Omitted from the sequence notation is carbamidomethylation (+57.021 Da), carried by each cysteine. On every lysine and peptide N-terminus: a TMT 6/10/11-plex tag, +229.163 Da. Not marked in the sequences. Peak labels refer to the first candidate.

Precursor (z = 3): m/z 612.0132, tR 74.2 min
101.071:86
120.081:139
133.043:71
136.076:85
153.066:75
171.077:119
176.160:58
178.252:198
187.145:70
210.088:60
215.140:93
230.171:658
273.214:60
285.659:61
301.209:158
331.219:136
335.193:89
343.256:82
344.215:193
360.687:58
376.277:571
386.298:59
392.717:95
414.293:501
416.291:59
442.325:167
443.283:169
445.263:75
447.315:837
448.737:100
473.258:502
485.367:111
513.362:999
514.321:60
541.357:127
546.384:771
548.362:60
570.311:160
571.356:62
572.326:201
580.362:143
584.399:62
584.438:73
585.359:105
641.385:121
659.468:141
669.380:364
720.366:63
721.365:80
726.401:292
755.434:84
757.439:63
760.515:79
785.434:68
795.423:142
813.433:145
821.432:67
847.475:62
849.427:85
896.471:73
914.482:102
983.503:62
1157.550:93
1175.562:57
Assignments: 376.28 is y1 +K; 447.32 is y2 +A; 546.38 is y3 +V; 659.47 is y4 +I; 760.52 is y5 +T; 344.22 is b1 +N; 473.26 is b2 +E; 570.31 is b3 +P; 669.38 is b4 +V; 726.40 is b5 +G; 813.43 is b6 +S; 914.48 is b7 +T; 1175.56 is b9 +CT; 795.42 is b6-H2O; 896.47 is b7-H2O; 1157.55 is b9-H2O; 445.26 is a2; 641.39 is a4; 785.43 is a6; 187.15 is internal-TI-CO; 215.14 is internal-TI; 133.04 is immonium C(cam); 230.17 is cleaved tag
Putative IDs:
- NEPVGSTCTIVAK	0.99
PTMs: only the fixed ones
Cleavages seen: 12 of 12
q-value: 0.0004
Protein: inorganic diphosphatase (Dhaf_1515, B8FP42)
Species: Desulfitobacterium hafniense
Residues whose order the peaks leave open: none

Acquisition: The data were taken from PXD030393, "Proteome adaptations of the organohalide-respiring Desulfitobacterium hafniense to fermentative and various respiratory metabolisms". organism=Desulfitobacterium hafniense DCB-2. Digestion protease: trypsin. Mass spectrometer Orbitrap Fusion Lumos, fragmentation HCD.